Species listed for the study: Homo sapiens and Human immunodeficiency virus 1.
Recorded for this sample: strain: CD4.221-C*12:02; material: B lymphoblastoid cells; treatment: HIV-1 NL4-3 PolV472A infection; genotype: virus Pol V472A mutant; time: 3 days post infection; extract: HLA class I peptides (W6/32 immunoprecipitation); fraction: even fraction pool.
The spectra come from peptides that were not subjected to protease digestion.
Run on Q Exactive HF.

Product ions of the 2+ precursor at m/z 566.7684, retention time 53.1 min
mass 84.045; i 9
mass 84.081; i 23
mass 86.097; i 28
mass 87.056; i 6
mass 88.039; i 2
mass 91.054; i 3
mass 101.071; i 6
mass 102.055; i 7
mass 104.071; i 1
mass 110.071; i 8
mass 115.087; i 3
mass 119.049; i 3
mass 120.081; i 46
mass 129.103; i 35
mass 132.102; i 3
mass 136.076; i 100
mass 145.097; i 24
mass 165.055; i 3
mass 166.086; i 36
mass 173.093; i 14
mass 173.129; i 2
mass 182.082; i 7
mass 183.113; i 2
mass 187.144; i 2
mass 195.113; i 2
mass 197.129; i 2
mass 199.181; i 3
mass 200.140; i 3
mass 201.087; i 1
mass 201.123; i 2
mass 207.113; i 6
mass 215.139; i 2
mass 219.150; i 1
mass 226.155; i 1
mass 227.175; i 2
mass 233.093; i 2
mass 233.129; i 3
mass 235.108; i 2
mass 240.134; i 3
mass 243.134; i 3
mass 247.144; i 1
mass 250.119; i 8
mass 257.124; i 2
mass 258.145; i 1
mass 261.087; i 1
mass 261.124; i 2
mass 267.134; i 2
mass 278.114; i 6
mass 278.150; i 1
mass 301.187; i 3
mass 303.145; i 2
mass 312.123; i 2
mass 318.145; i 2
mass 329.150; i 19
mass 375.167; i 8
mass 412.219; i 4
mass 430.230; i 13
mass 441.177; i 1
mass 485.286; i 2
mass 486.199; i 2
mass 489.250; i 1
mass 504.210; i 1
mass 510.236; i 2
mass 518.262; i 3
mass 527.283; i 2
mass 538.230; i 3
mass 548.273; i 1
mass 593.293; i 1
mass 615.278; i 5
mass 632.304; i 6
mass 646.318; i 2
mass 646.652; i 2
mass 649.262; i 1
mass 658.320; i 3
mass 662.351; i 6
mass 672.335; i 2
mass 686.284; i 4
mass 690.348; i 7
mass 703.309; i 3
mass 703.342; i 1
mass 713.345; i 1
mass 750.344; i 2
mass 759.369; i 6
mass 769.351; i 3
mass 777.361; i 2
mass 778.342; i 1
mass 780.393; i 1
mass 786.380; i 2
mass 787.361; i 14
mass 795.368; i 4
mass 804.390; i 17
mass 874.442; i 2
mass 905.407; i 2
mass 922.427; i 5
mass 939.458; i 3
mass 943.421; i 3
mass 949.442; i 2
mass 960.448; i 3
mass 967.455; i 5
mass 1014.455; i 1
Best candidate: TAKEPYNYF
Est. probability: 0.99
Modified residues: none | Formula: C54H73N11O16 | Precursor error: -1.3 ppm | Matched intensity: 67% | Backbone bonds with an ion: 7 of 8 | Protein match: Transformation/transcription domain-associated protein (TRRAP, Q9Y4A5) | Position in protein: 749-757 | Measured neutral mass: 1131.522 Da | Stretches of unproven order: T1-A2
Ions assigned:
* 166.086 = y1
* 329.150 = y2
* 703.309 = y5
* 960.448 = y7
* 173.093 = b2
* 301.187 = b3
* 430.230 = b4
* 527.283 = b5
* 690.348 = b6
* 804.390 = b7
* 967.455 = b8
* 686.284 = y5-NH3
* 943.421 = y7-NH3
* 1014.455 = y8-NH3
* 412.219 = b4-H2O
* 672.335 = b6-H2O
* 786.380 = b7-H2O
* 787.361 = b7-NH3
* 949.442 = b8-H2O
* 145.097 = a2
* 662.351 = a6
* 939.458 = a8
* 200.140 = AK internal
* 233.129 = PY-CO internal
* 240.134 = KE-H2O internal
* 250.119 = YN-CO internal
* 258.145 = KE internal
* 261.124 = PY internal
* 278.114 = YN internal
* 375.167 = PYN internal
* 441.177 = YNY internal
* 504.210 = EPYN internal
* 518.262 = KEPY internal
* 538.230 = PYNY internal
* 84.045 = immonium E-H2O
* 84.081 = immonium K-NH3
* 87.056 = immonium N
* 102.055 = immonium E
* 120.081 = immonium F
* 136.076 = immonium Y